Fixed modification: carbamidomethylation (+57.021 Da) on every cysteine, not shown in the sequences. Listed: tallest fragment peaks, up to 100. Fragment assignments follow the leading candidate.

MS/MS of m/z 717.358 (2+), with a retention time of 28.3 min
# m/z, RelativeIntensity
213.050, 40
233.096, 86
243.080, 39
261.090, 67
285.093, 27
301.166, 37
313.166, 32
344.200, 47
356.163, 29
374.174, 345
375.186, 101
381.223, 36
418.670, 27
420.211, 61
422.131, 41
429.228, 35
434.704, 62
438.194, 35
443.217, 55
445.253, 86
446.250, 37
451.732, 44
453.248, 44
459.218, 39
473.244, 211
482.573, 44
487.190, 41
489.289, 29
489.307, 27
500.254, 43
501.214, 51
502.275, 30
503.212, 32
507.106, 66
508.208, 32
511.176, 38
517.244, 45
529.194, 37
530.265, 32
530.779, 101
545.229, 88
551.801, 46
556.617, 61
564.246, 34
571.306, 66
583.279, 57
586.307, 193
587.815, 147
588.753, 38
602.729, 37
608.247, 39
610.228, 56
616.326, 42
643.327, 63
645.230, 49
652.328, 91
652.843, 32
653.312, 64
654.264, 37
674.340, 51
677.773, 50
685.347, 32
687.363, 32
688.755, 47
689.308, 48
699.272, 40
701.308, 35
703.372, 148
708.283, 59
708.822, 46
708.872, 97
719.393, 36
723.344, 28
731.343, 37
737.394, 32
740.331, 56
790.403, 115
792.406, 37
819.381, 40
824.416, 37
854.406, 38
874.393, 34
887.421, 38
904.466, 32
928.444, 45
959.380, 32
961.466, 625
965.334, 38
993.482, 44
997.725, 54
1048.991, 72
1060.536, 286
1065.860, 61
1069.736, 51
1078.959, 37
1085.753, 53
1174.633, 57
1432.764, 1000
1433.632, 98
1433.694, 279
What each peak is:
| m/z | ion |
|---|---|
| 703.372 | y7+ |
| 790.403 | y8+ +S |
| 904.466 | y9+ +N |
| 961.466 | y10+ +G |
| 1060.536 | y11+ +V |
| 530.779 | y11++ |
| 261.090 | b2+ +ME |
| 374.174 | b3+ +L |
| 473.244 | b4+ +V |
| 530.265 | b5+ +G |
| 731.343 | b7+ +NS |
| 887.421 | y9-NH3+ |
| 643.327 | y13-NH3++ |
| 243.080 | b2-H2O+ |
| 356.163 | b3-H2O+ |
| 233.096 | a2+ |
Putative peptide: MELVGNSSGAELAR (prob. 90%)
From protein: Uncharacterized protein (BruAb1_1836, Q57B34)
Measured neutral mass: 1432.701 Da
Stretches of unproven order: M1-E2, S8-R14

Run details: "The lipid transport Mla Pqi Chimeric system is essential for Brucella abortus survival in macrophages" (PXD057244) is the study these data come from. Sample source (organism): Brucella abortus. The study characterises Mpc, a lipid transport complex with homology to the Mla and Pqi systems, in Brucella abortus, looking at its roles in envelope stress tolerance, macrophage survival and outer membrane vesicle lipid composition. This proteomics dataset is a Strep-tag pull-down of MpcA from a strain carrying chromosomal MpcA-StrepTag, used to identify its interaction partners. Experimental condition: material: cell lysate; extract: Strep-tag affinity pull-down of MpcA (MagStrep XT beads). Proteins were cut into peptides with trypsin. Acquisition was done on timsTOF Pro.